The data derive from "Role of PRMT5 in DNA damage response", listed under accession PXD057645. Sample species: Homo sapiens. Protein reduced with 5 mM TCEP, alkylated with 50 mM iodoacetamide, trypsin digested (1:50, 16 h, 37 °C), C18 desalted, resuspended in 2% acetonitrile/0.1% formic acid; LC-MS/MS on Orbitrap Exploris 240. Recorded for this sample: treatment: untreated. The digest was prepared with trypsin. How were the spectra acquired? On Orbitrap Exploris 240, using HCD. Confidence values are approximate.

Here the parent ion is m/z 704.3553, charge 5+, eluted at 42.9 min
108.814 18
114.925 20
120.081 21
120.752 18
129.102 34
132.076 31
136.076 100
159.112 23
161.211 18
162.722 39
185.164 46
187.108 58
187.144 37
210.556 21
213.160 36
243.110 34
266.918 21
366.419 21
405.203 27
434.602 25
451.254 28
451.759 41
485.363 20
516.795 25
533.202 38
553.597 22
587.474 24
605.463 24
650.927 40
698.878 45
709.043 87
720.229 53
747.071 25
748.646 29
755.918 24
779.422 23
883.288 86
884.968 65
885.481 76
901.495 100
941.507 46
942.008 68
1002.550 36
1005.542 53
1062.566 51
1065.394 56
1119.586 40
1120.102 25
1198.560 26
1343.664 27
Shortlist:
- M(+15.99)PC(+57.02)AEDYLSVVLNQLC(+57.02)VLHEKTPVSDRVTK (probable)
Mods: oxidation on M1, carbamidomethylation on C3 and carbamidomethylation on C16 | Chemical formula: C151H249N41O49S3 | Share of listed intensity explained: 43% | Bond coverage: 10 of 29 | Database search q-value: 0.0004 | Protein's organism: Homo sapiens | Order not shown by the fragments: M1-D6, L8-V10, V11-L12, C16-L18, H19-K21, P23-K30
Fragment annotation:
901.50  y8
451.25  y8^2
1002.55  y9
698.88  y12^2
884.97  y15^2
941.51  y16^2
1005.54  y17^2
1062.57  y18^2
779.42  y20^3
720.23  b6
883.29  b7
129.10  y1-H2O
1065.39  b9-H2O
136.08  imm. Y
942.01  y16^2 M+1